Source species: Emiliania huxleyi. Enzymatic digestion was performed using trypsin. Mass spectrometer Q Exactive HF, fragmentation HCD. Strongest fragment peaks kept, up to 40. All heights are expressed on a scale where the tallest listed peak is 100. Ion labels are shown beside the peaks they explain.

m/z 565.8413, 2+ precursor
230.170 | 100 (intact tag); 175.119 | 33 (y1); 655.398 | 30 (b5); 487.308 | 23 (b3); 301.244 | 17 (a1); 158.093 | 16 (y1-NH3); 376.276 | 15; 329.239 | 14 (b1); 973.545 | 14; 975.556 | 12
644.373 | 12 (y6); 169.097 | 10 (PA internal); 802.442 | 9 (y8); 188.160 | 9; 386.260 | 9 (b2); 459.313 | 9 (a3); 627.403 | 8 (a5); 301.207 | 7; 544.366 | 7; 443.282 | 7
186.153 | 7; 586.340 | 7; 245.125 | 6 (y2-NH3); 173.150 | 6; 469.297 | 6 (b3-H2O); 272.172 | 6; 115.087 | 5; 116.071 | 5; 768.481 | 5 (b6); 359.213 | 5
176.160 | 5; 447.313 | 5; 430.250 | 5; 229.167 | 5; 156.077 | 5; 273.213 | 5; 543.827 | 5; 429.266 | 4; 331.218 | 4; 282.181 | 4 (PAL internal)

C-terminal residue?
Arginine (R).

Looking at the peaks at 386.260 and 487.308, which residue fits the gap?
gap=101.048; residue=threonine (T); residue mass=101.048

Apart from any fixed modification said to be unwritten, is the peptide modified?
Yes, record a TMT 6/10/11-plex tag on the N-terminus.

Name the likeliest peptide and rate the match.
[TMT6plex]-VGTPALTSR
Posterior probability: 99%

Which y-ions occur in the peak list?
y1, y6 and y8.

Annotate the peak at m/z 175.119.
The m/z 175.119 peak is y1, meaning the last residue (R), charge 1+.

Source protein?
Serine hydroxymethyltransferase (EHUX00137_LOCUS44726, A0A7S3TWL3), residues 435 to 443; number of other genes with the same peptide: 1.